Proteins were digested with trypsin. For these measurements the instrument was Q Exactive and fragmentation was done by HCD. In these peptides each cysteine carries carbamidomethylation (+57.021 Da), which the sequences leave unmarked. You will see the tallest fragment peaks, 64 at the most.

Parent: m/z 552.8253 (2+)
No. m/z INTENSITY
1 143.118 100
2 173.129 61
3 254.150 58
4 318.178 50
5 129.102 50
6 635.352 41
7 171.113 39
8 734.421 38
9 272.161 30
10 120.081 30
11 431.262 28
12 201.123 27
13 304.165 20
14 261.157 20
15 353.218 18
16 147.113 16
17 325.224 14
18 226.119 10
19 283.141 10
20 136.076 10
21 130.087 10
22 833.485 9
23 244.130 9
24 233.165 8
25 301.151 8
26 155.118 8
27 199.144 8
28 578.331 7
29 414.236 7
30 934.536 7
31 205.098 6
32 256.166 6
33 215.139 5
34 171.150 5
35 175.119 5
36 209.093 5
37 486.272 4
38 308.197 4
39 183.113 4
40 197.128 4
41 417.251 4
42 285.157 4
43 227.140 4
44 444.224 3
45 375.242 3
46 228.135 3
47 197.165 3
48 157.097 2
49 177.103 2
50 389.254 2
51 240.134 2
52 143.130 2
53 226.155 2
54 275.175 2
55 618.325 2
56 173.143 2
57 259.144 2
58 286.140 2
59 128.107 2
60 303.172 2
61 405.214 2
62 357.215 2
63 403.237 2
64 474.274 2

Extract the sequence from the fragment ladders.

Neutral precursor mass: 1103.636 Da, from m/z 552.8253 at charge 2+.

With water plus a proton (19.018) as the starting point, the y ladder from the C-terminus reads:
y1 147.113: +128.095 = K
y2 261.157: +114.044 = N
y3 318.178: +57.021 = G
y4 431.262: +113.084 = L/I
y5 578.331: +147.069 = F
y6 635.352: +57.021 = G
y7 734.421: +99.069 = V
y8 833.485: +99.064 = V
y9 934.536: +101.051 = T
From: last y ion; to: whole peptide (MH+); difference: 170.11 = a gap consistent with A + V, or G + L/I

Reading from the N-terminal end, the b series starts at a proton (1.007):
b2 171.113: +170.106 = a gap consistent with A + V, or G + L/I
b3 272.161: +101.048 = T

That gives <gap 170.106>TVVGFLGNK; these steps do not settle the rest. Each L may be isoleucine.

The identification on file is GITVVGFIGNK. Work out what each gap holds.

The gap of 170.106 is GI, calculated 170.106.
Whole peptide: calculated 1103.634 Da, measured 1103.636.

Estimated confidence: 0.99
Assigned peaks: 143.118 a2, 173.129 internal-TV-CO, 254.150 b3-H2O, 318.178 y3, 129.102 y1-H2O, 635.352 y6, 171.113 b2, 734.421 y7, 272.161 b3, 120.081 imm. F, 431.262 y4, 201.123 internal-TV, 304.165 internal-VGF, 261.157 y2, 353.218 b4-H2O, 147.113 y1, 130.087 y1-NH3, 833.485 y8, 244.130 y2-NH3, 301.151 y3-NH3, 199.144 internal-VV, 578.331 y5, 414.236 y4-NH3, 934.536 y9, 205.098 internal-GF, 256.166 internal-VVG, 215.139 internal-IT, 171.150 internal-VV-CO, 183.113 internal-TV-H2O, 197.128 internal-IT-H2O, 417.251 y8^2, 285.157 internal-IGN, 157.097 internal-VG, 177.103 internal-GF-CO, 618.325 y6-NH3, 357.215 internal-TVVG, 403.237 internal-VVGF